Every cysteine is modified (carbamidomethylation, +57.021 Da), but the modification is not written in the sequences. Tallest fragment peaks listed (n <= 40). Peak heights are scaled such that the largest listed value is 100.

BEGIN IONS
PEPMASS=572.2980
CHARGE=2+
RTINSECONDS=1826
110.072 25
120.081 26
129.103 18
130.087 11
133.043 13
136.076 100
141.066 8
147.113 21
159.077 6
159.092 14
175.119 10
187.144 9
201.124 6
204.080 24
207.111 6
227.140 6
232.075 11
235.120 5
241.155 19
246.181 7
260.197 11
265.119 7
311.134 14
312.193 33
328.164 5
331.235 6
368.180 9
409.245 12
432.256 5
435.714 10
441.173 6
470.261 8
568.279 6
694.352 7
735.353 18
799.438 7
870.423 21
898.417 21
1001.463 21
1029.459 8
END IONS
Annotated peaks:
y1 +K 147.113
y2 +V 246.181
y7 799.438
b2 +CA 232.075
b8 898.417
y1-H2O 129.103
y1-NH3 130.087
a1 133.043
a2 204.080
a8 870.423
immonium Y 136.076
Sequences that fit:
1. CALGYYGIVK (0.90)
Mods: only the fixed ones
Chemical formula: C53H82N12O14S
Precursor error: +1.8 ppm
Explained intensity: 44%
Bond coverage: 4 of 9
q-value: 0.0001
From protein: Laminin subunit alpha-2 (LAMA2, P24043)
Neutral mass: 1142.581 Da
Stretches of unproven order: C1-A2, G4-I8

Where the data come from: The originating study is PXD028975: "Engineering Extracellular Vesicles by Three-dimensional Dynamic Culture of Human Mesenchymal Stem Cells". In terms of species, the sample is from Homo sapiens. Experimental condition: strain: primary bone marrow mesenchymal stem cells; material: extracellular vesicles from conditioned medium; treatment: 3D dynamic aggregate culture; medium: alpha-MEM with 10% EV-depleted fetal bovine serum; extract: PEG precipitation, S-trap digest, high pH reversed-phase fractionation. Peptides were generated by digestion with trypsin. Spectra were acquired on Q Exactive HF.